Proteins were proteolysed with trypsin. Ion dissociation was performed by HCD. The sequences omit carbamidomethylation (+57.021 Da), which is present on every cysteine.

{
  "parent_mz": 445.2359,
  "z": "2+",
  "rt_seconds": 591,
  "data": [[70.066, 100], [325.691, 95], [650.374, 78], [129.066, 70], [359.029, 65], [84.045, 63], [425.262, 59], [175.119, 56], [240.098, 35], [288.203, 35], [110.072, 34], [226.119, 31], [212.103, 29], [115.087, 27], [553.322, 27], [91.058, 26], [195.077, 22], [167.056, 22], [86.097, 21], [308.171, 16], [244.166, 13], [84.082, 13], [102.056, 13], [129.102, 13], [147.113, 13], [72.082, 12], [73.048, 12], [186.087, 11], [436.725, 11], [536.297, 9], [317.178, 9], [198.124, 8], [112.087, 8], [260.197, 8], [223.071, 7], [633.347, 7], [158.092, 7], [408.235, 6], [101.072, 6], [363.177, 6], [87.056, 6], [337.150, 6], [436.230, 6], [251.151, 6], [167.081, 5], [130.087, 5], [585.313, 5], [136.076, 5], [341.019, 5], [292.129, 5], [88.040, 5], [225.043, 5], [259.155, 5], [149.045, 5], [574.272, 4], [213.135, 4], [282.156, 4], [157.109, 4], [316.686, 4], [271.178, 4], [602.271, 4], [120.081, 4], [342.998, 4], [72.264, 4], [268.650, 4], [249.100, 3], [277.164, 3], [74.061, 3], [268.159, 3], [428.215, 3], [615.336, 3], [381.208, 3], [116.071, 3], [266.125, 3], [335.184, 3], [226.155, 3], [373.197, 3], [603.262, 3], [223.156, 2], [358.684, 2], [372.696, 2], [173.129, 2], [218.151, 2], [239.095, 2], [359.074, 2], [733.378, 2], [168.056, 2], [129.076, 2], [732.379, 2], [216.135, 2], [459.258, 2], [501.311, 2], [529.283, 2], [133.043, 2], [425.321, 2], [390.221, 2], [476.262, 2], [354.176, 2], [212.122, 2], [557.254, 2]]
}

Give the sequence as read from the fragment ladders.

Converting the precursor at m/z 445.2359 (2+) to neutral mass gives 888.457 Da.

The y series is read from the C-terminus and starts from water plus a proton (19.018):
y1 175.119: +156.101 = R
y2 288.203: +113.084 = L/I
y3 425.262: +137.059 = H
y4 553.322: +128.060 = Q
y5 650.374: +97.052 = P
From: last y ion; to: whole peptide (MH+); difference: 239.09 = a gap that this step does not resolve

b ladder, starting at 1.007 for a proton, read from the N-terminus:
b ion 240.098: +239.091 = a gap that this step does not resolve
b ion 337.150: +97.052 = P
b ion 602.271: +265.121 = a gap consistent with H + Q
Mass difference, last b ion to MH+ minus H2O: 269.18 = a gap consistent with L/I + R

Result: {239.091}PQHLR, incomplete where a mass is shown. L = Leu or Ile.

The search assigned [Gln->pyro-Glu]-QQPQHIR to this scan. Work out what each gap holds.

[Gln->pyro-Glu]-QQ accounts for the 239.091 gap (calc. 239.091).
Whole peptide: calculated 888.457 Da, measured 888.457.

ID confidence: 99%
Identified fragments: [(175.12, "y1 +R"), (288.20, "y2 +I"), (425.26, "y3 +H"), (553.32, "y4 +Q"), (277.16, "y4++"), (650.37, "y5 +P"), (325.69, "y5++"), (240.10, "b2 +[Gln->pyro-Glu]-QQ"), (337.15, "b3 +P"), (602.27, "b5 +QH"), (157.11, "y1-H2O"), (158.09, "y1-NH3"), (271.18, "y2-NH3"), (408.24, "y3-NH3"), (536.30, "y4-NH3"), (268.65, "y4-NH3++"), (633.35, "y5-NH3"), (317.18, "y5-NH3++"), (381.21, "y6-NH3++"), (223.07, "b2-NH3"), (84.05, "a1"), (212.10, "a2"), (574.27, "a5"), (436.23, "parent-H2O++"), (436.73, "parent-NH3++"), (198.12, "QP-CO internal"), (223.16, "HI-CO internal"), (226.12, "QP internal"), (251.15, "HI internal"), (266.13, "QH internal"), (354.18, "QPQ internal"), (363.18, "PQH internal"), (476.26, "PQHI internal"), (70.07, "immonium P"), (86.10, "immonium L/I"), (101.07, "immonium Q"), (110.07, "immonium H"), (112.09, "immonium R-NH3")]